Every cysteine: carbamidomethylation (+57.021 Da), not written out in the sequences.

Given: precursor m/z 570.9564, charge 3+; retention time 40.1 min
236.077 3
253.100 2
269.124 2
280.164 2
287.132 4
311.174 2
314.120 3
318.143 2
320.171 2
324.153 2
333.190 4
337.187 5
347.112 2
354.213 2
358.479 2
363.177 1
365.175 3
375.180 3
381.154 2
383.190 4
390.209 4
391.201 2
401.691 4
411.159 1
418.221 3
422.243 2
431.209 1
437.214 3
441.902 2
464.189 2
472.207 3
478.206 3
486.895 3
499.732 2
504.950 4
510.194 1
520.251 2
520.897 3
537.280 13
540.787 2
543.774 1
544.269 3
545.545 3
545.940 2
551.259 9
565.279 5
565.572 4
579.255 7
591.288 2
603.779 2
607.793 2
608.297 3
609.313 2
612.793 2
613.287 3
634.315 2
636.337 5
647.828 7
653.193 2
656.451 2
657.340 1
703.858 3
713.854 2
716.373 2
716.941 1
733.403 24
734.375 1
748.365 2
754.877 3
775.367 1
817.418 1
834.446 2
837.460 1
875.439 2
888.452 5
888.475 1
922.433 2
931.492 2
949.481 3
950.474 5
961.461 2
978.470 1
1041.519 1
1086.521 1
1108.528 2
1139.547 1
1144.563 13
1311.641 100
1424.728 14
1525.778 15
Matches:
#1 GQTLPAGHDTPVFGASR - confident
Modifications: none | Bonds covered: 12 of 16 | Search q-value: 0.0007 | Taxon: Flavobacterium johnsoniae | Observed mass: 1709.847 Da | Termini: one end was not made by the enzyme | Order not fixed by the main ion series: G1-Q2, A6-G7, A15-R17
Matched peaks: b3-H2O (269.12); b3 (287.13); y3 (333.19); internal PAGH (363.18); internal AGHD (381.15); b4-NH3 (383.19); y4 (390.21); internal GHDT (411.16); internal PAGHD (478.21); y5-NH3 (520.25); y5 (537.28); y10 2+ (543.77); precursor-NH3 3+ (565.28); internal PAGHDT (579.26); y12 2+ (607.79); b7-NH3 (608.30); y6 (636.34); y14-H2O 2+ (703.86); y7-NH3 (716.37); y7 (733.40); y15-NH3 2+ (754.88); y8-NH3 (817.42); y8 (834.45); y9 (949.48); a10 (950.47); b10 (978.47); y10 (1086.52); y13 (1311.64); y14 (1424.73); y15 (1525.78)

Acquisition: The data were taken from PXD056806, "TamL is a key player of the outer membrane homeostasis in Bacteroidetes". Source species: Flavobacterium johnsoniae. Sample details: medium: CYE medium. Enzyme used for proteolysis: trypsin. Acquisition was done on timsTOF Pro.